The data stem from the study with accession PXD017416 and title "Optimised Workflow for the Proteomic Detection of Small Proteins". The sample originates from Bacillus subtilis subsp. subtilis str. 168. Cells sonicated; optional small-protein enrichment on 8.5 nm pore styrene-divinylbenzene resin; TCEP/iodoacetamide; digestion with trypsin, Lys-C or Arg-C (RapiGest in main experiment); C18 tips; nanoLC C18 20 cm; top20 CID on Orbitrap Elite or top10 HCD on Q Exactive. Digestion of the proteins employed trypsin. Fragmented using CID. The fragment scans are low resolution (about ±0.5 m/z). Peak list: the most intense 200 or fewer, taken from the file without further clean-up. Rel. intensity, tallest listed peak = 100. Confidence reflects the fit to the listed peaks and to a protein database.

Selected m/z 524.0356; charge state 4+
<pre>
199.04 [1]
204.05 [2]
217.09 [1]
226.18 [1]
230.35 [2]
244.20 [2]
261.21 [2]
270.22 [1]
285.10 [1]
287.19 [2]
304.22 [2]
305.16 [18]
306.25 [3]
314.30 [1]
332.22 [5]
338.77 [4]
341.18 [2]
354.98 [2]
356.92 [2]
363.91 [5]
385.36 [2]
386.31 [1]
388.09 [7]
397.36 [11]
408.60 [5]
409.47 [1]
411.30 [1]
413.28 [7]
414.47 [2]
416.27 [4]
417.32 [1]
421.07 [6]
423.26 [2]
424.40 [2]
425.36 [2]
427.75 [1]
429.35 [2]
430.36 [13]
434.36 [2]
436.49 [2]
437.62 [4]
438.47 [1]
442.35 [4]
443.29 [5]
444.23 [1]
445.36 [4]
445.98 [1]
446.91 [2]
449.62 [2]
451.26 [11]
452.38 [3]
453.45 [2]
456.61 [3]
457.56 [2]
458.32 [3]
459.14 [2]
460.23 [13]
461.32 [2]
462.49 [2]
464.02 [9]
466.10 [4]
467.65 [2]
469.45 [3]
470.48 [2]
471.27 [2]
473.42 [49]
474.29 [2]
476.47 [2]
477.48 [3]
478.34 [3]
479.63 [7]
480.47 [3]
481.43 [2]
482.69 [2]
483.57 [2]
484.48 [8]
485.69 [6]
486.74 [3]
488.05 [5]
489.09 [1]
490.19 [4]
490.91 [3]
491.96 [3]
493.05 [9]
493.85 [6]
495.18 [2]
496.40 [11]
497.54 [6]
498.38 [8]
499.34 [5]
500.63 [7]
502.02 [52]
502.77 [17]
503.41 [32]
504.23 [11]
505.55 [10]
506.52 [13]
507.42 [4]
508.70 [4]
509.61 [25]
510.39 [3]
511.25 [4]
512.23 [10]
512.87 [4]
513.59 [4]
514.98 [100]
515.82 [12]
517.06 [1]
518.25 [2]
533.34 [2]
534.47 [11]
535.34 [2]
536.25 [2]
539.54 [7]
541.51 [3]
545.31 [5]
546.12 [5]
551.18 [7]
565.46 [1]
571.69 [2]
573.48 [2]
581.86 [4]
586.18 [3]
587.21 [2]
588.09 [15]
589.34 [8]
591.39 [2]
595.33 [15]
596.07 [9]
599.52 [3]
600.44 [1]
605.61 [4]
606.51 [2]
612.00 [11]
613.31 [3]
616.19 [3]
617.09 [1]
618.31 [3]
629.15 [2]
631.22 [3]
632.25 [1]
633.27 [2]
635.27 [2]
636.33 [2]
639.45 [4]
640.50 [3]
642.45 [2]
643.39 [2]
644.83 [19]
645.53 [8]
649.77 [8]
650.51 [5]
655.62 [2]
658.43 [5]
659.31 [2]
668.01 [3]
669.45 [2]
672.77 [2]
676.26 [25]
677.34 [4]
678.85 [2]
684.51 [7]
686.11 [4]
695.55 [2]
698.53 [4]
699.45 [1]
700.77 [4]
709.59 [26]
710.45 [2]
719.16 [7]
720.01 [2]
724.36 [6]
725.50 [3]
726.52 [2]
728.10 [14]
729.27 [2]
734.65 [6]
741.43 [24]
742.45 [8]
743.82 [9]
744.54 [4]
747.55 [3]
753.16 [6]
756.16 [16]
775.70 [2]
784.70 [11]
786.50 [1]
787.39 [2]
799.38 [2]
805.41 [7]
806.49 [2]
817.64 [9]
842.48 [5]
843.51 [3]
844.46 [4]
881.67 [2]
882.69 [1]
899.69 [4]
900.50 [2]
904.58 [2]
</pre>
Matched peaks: 261.21 y2; 332.22 y3; 397.36 b10+++; 413.28 b3; 414.47 b3 M+1; 430.36 b11+++; 460.23 y4; 461.32 y4 M+1; 473.42 b12+++; 502.02 y9++; 589.34 y5; 595.33 b10++; 612.00 b16+++; 639.45 b5; 644.83 b11++; 676.26 y6; 677.34 y6 M+1; 709.59 b12++; 728.10 y13++; 784.70 y14++; 805.41 y7; 806.49 y7 M+1; 817.64 b14++
ID: [Carbamyl]-NRVILSHRAVVESEQANK - strong
Modified residues: carbamylation on the N-terminus; Calculated monoisotopic mass: 2092.1137 Da; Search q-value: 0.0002; Measured neutral mass: 2092.113 Da; Residues the ladder does not order: N1-V3, S6-A9, N17-K18